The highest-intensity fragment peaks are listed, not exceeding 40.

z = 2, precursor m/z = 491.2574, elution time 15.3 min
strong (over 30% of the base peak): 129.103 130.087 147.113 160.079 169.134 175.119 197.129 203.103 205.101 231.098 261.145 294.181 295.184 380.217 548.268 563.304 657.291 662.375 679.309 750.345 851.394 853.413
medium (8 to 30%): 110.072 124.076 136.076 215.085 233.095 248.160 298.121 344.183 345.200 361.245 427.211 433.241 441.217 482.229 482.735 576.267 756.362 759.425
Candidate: KPVSEYMK
Estimated probability: 99%
Modifications: none
Elemental formula: C44H72N10O13S
Calculated mass: 980.5001 Da
Error: +0.1 ppm
Matched intensity: 27%
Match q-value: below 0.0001
Source protein: Oxalate oxidoreductase subunit beta (Moth_1591, Q2RI42)
Position in protein: 269-276
Residues the ladder does not order: S4-E5, Y6-M7
Identified fragments:
129.103  y1-H2O
130.087  y1-NH3
136.076  immonium Y
147.113  y1
427.211  y7^2+
441.217  y3
576.267  internal PVSEY
657.291  y5
756.362  y6
853.413  y7
Another precursor seems to contribute: MTAMDNATK [z=2] - b2 233.095, y2 248.160, y4 433.241, y5 548.268, y6 679.309, y7 750.345, y8 851.394

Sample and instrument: The sample material stems from Moorella thermoacetica ATCC 39073. Conditions of this sample: strain: ATCC 39073. The digesting enzyme was trypsin. Spectra were recorded on Orbitrap Fusion Lumos using HCD fragmentation.